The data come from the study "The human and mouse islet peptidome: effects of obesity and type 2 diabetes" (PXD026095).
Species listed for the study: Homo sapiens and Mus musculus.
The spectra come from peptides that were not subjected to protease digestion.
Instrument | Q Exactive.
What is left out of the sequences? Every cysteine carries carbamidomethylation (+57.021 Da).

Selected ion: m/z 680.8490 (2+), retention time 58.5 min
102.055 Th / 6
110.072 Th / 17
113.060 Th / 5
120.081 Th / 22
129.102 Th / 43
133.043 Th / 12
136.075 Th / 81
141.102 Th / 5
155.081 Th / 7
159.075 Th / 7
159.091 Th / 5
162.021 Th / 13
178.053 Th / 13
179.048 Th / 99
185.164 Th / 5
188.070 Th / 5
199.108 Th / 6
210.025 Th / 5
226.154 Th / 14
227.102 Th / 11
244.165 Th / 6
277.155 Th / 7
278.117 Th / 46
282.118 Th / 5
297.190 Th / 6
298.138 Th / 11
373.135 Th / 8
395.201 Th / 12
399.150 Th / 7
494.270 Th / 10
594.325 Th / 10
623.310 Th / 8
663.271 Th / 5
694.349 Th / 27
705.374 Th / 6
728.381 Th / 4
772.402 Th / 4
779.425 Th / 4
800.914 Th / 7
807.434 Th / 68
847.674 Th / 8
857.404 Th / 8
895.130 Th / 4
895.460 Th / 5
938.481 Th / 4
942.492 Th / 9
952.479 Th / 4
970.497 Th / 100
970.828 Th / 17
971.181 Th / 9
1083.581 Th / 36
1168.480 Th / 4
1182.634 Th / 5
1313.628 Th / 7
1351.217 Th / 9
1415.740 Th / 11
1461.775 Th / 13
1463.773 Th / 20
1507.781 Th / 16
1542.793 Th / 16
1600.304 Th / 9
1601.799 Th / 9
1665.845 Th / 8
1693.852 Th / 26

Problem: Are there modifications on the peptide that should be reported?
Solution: No, there is none to report.

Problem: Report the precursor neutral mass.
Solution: Mass (neutral) 1359.683 Da, computed as (m/z − 1.00728) × 2.

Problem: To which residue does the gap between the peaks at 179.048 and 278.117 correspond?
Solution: gap=99.069; residue=valine (V); residue mass=99.068

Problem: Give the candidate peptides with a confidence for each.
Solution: GSHLVEALYLVC
How sure: confident

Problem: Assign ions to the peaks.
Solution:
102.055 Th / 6 immonium E
110.072 Th / 17 immonium H
113.060 Th / 5 unassigned
120.081 Th / 22 unassigned
129.102 Th / 43 unassigned
133.043 Th / 12 immonium C(cam)
136.075 Th / 81 immonium Y
141.102 Th / 5 unassigned
155.081 Th / 7 unassigned
159.075 Th / 7 unassigned
159.091 Th / 5 unassigned
162.021 Th / 13 unassigned
178.053 Th / 13 unassigned
179.048 Th / 99 y_1
185.164 Th / 5 unassigned
188.070 Th / 5 unassigned
199.108 Th / 6 unassigned
210.025 Th / 5 unassigned
226.154 Th / 14 unassigned
227.102 Th / 11 unassigned
244.165 Th / 6 unassigned
277.155 Th / 7 internal LY
278.117 Th / 46 y_2
282.118 Th / 5 b_3
297.190 Th / 6 unassigned
298.138 Th / 11 unassigned
373.135 Th / 8 unassigned
395.201 Th / 12 b_4
399.150 Th / 7 unassigned
494.270 Th / 10 b_5
594.325 Th / 10 unassigned
623.310 Th / 8 b_6
663.271 Th / 5 unassigned
694.349 Th / 27 b_7
705.374 Th / 6 unassigned
728.381 Th / 4 unassigned
772.402 Th / 4 unassigned
779.425 Th / 4 unassigned
800.914 Th / 7 unassigned
807.434 Th / 68 b_8
847.674 Th / 8 unassigned
857.404 Th / 8 unassigned
895.130 Th / 4 unassigned
895.460 Th / 5 unassigned
938.481 Th / 4 unassigned
942.492 Th / 9 unassigned
952.479 Th / 4 b_9-H2O
970.497 Th / 100 b_9
970.828 Th / 17 unassigned
971.181 Th / 9 unassigned
1083.581 Th / 36 b_10
1168.480 Th / 4 unassigned
1182.634 Th / 5 unassigned
1313.628 Th / 7 unassigned
1351.217 Th / 9 unassigned
1415.740 Th / 11 unassigned
1461.775 Th / 13 unassigned
1463.773 Th / 20 unassigned
1507.781 Th / 16 unassigned
1542.793 Th / 16 unassigned
1600.304 Th / 9 unassigned
1601.799 Th / 9 unassigned
1665.845 Th / 8 unassigned
1693.852 Th / 26 unassigned